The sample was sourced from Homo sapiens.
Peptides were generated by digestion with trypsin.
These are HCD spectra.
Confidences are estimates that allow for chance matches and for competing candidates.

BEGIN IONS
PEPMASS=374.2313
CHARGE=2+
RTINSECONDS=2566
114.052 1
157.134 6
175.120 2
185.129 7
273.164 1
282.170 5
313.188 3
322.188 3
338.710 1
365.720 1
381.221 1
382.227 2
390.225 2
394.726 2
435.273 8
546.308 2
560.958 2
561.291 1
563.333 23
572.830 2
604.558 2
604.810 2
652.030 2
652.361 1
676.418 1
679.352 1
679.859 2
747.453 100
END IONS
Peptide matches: {"ALQLFR": "fair", "AIQIFR": "speculative"}
Leucine and isoleucine cannot be told apart here.
Fragment annotation under the best match:
- 157.134: a2
- 175.120: y1
- 185.129: b2
- 282.170: y4++
- 313.188: b3
- 322.188: y2
- 338.710: y5++
- 365.720: prec-NH3++
- 435.273: y3
- 546.308: y4-NH3
- 563.333: y4
- 676.418: y5
- 747.453: prec